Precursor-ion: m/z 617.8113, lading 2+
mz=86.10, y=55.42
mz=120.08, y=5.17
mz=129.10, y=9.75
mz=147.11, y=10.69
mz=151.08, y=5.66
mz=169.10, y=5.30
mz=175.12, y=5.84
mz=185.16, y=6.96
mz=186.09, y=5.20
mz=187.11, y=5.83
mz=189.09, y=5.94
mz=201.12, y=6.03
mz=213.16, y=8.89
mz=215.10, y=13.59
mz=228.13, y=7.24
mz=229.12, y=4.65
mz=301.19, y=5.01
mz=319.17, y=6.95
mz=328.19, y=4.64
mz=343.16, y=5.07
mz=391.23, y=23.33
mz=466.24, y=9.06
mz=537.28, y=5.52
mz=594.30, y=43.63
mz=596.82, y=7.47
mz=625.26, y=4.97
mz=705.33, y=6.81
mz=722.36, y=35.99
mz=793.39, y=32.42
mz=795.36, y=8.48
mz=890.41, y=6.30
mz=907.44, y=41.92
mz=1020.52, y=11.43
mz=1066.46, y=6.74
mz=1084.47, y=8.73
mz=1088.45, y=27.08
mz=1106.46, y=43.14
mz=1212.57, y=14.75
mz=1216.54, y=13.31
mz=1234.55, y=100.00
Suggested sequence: VDINAQGAFSGR
Reliability: 99%
Alternative assignments: none
PTMs: none | Molecular formula: C52H83N17O18 | Theoretical neutral mass: 1233.6102 Da | Precursor mass error: -1.7 ppm | Backbone bonds with an ion: 9 of 11 | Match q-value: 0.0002
Matched peaks:
* 86.10 = Imm-L/I
* 594.30 = y6
* 907.44 = y9
* 722.36 = y7
* 793.39 = y8
* 215.10 = b2
* 1020.52 = y10
* 466.24 = y4
* 228.13 = internal IN
* 319.17 = y3
* 705.33 = y7-NH3
* 890.41 = y9-NH3
* 201.12 = internal DI-CO
* 175.12 = y1
* 187.11 = a2
* 537.28 = y5
* 186.09 = internal NA
* 120.08 = Imm-F
* 343.16 = internal DIN
* 229.12 = internal DI
* 328.19 = b3

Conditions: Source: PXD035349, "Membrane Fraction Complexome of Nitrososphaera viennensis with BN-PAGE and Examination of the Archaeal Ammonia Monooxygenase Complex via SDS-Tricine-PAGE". Species: Nitrososphaera viennensis EN76. The sample: strain: EN76; material: membrane fraction; medium: freshwater medium with ammonium chloride and pyruvate; setting: continuous bioreactor culture; extract: n-dodecyl-beta-D-maltoside solubilised membrane proteins, gel bands. Digestion protease: trypsin. Note that the instrument was Q Exactive HF. Multiply charged fragments may be listed at their singly charged m/z, since the data were charge-deconvoluted.